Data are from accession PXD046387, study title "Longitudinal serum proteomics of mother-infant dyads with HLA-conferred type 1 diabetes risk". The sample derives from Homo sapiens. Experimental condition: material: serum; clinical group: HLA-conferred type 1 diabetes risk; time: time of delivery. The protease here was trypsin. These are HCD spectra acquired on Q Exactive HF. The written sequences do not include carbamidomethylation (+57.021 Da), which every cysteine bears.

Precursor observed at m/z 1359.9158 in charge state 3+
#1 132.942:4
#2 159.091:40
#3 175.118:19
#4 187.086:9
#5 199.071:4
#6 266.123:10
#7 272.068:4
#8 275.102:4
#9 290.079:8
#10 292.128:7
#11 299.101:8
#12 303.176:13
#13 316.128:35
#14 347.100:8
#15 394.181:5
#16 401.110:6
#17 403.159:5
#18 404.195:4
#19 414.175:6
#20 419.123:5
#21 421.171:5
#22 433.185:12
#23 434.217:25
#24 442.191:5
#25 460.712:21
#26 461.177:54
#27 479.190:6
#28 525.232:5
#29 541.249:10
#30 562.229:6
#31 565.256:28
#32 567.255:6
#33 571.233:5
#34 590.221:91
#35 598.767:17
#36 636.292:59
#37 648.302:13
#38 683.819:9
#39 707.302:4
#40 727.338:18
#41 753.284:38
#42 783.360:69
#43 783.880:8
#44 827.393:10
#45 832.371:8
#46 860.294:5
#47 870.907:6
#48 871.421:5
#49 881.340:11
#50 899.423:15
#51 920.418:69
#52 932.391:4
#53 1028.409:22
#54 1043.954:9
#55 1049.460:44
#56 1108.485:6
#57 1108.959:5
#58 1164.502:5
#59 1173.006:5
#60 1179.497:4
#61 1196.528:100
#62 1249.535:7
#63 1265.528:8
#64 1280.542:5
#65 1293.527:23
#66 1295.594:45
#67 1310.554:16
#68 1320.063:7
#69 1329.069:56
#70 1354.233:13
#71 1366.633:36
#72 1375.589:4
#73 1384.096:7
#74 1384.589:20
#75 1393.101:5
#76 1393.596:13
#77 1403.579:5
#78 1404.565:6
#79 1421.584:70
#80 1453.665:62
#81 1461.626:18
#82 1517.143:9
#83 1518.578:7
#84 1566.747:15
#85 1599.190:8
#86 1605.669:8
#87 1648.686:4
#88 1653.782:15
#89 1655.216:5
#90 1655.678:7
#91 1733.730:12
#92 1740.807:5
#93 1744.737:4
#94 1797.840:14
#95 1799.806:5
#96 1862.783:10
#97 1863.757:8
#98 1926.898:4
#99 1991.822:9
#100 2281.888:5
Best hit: [Gln->pyro-Glu]-QYWEYQFQHQPSQEECEGSSLSAVFEHFAMMQR (confident)
Modifications: cyclisation to pyroglutamate on the N-terminus
Calculated mass: 4076.7193 Da
Error: +1.5 ppm
Bonds covered: 30 of 32
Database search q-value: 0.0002
From protein: Vitronectin (VTN, P04004)
Location: 278-310
Residues whose order the peaks leave open: Q1-Y2, C16-E17
Ion assignments: y(1) 175.118; y(2) 303.176; y(3) 434.217; y(4) 565.256; y(5) 636.292; y(6) 783.360; y(7) 920.418; y(7)++ 460.712; y(8) 1049.460; y(8)++ 525.232; y(9) 1196.528; y(9)++ 598.767; y(10) 1295.594; y(10)++ 648.302; y(11) 1366.633; y(11)++ 683.819; y(12) 1453.665; y(12)++ 727.338; y(13) 1566.747; y(13)++ 783.880; y(14) 1653.782; y(14)++ 827.393; y(15) 1740.807; y(15)++ 870.907; y(16) 1797.840; y(16)++ 899.423; y(18)++ 1043.954; y(19)++ 1108.485; y(20)++ 1173.006; y(22)++ 1280.542; y(23)++ 1329.069; y(24)++ 1393.101; y(25)++ 1461.626; y(27)++ 1599.190; y(29)++ 1744.737; b(2) 275.102; b(3) 461.177; b(4) 590.221; b(5) 753.284; b(6) 881.340; b(7) 1028.409; b(9) 1293.527; b(10) 1421.584; b(12) 1605.669; b(13) 1733.730; b(14) 1862.783; b(15) 1991.822; y(9)-NH3 1179.497; y(23)-H2O++ 1320.063; y(24)-H2O++ 1384.096; y(24)-NH3++ 1384.589; y(26)-NH3++ 1517.143; b(10)-H2O 1403.579; b(10)-NH3 1404.565; a(3) 433.185; a(4) 562.229; a(9) 1265.528; a(10) 1393.596; precursor-NH3+++ 1354.233; int QH 266.123; int EC-H2O 272.068; int EC 290.079; int YQ 292.128; int WE 316.128; int CEG 347.100; int QHQ 394.181; int EEC-H2O 401.110; int EYQ-H2O 403.159; int FEH 414.175; int EEC 419.123; int EYQ 421.171; int PSQE 442.191; int YWE 479.190; int QFQH 541.249; int YQFQ 567.255; int PSQEE 571.233; imm. W 159.091